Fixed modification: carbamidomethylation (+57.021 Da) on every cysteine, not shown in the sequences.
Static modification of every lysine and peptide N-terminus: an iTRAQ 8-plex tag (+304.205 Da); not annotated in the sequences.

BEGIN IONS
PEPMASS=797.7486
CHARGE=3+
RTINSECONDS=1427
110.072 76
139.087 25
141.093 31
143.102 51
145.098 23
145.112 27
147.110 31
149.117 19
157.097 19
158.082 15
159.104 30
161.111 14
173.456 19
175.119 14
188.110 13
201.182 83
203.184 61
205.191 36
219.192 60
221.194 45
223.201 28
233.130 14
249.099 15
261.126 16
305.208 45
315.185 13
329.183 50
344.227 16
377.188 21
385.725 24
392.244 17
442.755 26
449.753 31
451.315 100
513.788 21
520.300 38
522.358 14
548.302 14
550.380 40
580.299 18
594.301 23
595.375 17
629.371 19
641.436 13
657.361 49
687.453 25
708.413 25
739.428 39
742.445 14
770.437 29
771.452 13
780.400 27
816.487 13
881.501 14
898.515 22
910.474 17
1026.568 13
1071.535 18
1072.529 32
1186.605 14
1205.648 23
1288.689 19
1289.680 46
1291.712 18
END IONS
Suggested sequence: SQHLQQCPYEEHVK, 99%
PTMs: only the fixed ones
Formula: C90[13C]14H163N29[15N]2O31S
Calculated mass: 2390.2262 Da
Error: -0.9 ppm
Matched intensity: 35%
Bond coverage: 11 of 13
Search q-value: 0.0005
Termini: one end was not made by the enzyme
Annotation: {"451.32": "y1", "110.07": "immonium H", "329.18": "b3^2+", "657.36": "b3", "550.38": "y2", "520.30": "b2", "449.75": "b5^2+", "770.44": "b4", "687.45": "y3", "385.73": "b4^2+", "1205.65": "y7", "898.52": "b5", "513.79": "b6^2+", "629.37": "a3", "392.24": "b1", "344.23": "y3^2+", "1186.61": "b7", "1026.57": "b6", "816.49": "y4"}

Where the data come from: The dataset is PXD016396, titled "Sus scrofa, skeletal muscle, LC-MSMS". The sample was obtained from Sus scrofa domesticus. Enzyme: trypsin. Setup: Orbitrap Fusion, HCD.